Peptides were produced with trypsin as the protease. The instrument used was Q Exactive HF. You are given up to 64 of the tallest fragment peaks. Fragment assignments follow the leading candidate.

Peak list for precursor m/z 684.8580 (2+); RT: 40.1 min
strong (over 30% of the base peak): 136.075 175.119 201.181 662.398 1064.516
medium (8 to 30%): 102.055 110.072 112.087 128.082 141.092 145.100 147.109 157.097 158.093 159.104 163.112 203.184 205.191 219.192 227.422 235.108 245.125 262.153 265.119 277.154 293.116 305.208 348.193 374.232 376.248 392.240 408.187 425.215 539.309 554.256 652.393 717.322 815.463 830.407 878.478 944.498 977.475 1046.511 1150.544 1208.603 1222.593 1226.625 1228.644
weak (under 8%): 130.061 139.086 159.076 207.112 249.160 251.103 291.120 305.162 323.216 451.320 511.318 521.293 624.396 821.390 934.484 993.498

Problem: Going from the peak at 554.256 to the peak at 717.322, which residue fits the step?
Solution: gap=163.066; residue=tyrosine (Y); residue mass=163.063

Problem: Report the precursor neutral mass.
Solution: (m/z − 1.00728) × 2 = 1367.701 Da.

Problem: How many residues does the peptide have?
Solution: Residues: 8.

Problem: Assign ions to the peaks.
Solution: 102.06 Imm-E; 112.09 Imm-R-NH3; 136.08 Imm-Y; 158.09 y1-NH3; 175.12 y1; 245.13 y2-NH3; 262.15 y2; 392.24 b1; 408.19 y3-NH3; 425.22 y3; 511.32 a2; 521.29 b2-H2O; 539.31 b2; 554.26 y4; 624.40 a3; 652.39 b3; 717.32 y5; 815.46 b4; 830.41 y6; 944.50 b5; 977.48 y7

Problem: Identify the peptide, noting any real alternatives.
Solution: (+304.21)-SFLYEYSR
Posterior probability: 99%

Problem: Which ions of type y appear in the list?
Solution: y1, y2, y3, y4, y5, y6 and y7.

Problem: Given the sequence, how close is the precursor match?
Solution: The computed m/z is 684.8587; the error is therefore -1.0 ppm.

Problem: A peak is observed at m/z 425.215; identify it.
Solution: Peak at m/z 425.215, assigned y3: the last 3 residues (YSR), charge 1+.

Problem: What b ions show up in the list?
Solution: b1, b2, b3, b4 and b5.